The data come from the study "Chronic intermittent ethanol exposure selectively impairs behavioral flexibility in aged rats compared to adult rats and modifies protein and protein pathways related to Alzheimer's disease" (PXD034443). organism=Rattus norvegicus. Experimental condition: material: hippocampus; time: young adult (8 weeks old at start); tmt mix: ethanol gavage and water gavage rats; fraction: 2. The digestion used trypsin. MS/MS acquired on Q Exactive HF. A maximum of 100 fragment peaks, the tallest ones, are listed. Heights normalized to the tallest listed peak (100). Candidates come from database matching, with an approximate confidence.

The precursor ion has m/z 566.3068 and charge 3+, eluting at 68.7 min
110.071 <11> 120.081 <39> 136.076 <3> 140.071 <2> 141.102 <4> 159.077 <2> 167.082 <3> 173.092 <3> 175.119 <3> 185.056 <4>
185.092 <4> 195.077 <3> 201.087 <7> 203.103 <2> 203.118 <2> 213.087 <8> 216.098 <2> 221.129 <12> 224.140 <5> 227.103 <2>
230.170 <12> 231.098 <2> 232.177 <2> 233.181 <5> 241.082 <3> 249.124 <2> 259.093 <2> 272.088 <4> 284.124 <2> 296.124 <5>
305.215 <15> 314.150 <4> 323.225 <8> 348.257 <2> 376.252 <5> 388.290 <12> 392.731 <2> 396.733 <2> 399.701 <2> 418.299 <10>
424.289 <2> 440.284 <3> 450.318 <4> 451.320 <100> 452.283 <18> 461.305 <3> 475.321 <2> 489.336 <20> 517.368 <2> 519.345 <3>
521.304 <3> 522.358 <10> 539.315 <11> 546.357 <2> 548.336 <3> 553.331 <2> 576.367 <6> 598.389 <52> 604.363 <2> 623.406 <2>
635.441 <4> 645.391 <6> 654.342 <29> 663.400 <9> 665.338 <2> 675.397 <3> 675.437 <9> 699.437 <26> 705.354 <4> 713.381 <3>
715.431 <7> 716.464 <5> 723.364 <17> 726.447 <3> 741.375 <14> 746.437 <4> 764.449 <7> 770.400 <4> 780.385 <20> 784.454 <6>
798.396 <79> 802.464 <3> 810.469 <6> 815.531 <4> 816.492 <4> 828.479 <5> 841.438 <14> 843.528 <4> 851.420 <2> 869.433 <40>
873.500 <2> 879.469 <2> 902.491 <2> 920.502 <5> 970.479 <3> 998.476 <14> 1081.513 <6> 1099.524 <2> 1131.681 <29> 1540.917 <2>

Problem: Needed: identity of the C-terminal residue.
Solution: Residue: lysine (K).

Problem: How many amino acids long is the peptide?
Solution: 10 residues long.

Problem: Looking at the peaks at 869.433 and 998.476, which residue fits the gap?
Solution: The observed gap, 129.043, agrees with the residue mass of glutamate (E), 129.043.

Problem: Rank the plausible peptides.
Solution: [TMTpro]-FSDSGAETFK[TMTpro]
Conf.: secure, 99%
Other candidates: none in contention

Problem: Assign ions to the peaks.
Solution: 451.32 -> y1 | 798.40 -> b5 | 598.39 -> y2 | 869.43 -> b6 | 120.08 -> imm. F | 654.34 -> b3 | 699.44 -> y3 | 780.39 -> b5-H2O | 452.28 -> b1 | 723.36 -> b4-H2O | 305.22 -> cleaved tag | 841.44 -> a6 | 998.48 -> b7 | 741.38 -> b4 | 221.13 -> int TF-CO | 539.32 -> b2 | 213.09 -> int ET-H2O | 201.09 -> int AE | 1081.51 -> b8-H2O | 810.47 -> y4-H2O | 828.48 -> y4 | 770.40 -> a5 | 521.30 -> b2-H2O | 970.48 -> a7 | 713.38 -> a4 | 173.09 -> int AE-CO | 1099.52 -> b8 | 851.42 -> b6-H2O | 231.10 -> int ET | 424.29 -> a1 | 216.10 -> int SGA | 203.10 -> int ET-CO | 249.12 -> int TF

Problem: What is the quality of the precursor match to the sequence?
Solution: The calculated m/z is 566.3061, so the error is +1.2 ppm.

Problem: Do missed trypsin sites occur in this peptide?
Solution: No missed sites.